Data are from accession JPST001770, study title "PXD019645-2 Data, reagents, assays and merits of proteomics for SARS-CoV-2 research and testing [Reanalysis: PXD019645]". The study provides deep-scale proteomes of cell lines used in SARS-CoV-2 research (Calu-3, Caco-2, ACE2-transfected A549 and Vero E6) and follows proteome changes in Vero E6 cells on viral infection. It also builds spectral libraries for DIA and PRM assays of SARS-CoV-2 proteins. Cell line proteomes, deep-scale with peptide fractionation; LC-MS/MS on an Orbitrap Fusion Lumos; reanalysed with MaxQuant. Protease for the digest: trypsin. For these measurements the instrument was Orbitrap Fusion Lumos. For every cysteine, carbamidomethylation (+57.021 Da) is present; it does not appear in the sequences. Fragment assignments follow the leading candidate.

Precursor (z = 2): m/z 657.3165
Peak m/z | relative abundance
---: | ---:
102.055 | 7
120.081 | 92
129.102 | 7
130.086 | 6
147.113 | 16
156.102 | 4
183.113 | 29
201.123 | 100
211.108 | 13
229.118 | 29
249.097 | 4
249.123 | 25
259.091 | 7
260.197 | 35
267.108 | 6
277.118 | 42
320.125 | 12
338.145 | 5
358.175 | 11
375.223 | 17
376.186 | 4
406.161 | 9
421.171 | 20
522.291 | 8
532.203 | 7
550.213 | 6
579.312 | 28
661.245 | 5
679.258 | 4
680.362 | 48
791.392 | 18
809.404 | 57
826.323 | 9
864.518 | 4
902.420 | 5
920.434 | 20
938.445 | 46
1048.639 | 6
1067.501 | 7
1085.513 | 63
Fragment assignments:
mz,ion
147.113,y1 +K
260.197,y2 +I
375.223,y3 +D
522.291,y4 +F
579.312,y5 +G
680.362,y6 +T
809.404,y7 +E
938.445,y8 +E
1085.513,y9 +F
229.118,b2 +EV
376.186,b3 +F
129.102,y1-H2O
130.086,y1-NH3
791.392,y7-H2O
920.434,y8-H2O
1067.501,y9-H2O
211.108,b2-H2O
358.175,b3-H2O
102.055,a1
201.123,a2
249.123,FE-CO internal
259.091,EE internal
277.118,FE internal
320.125,GFD internal
406.161,FEE internal
421.171,TGFD internal
120.081,imm. F
Shortlist:
1) EVFEETGFDIK	near certain
Modified residues: none
Chemical formula: C60H88N12O21
Theoretical neutral mass: 1312.6187 Da
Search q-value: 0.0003
Precursor neutral mass: 1312.618 Da
Order not shown by the fragments: E1-V2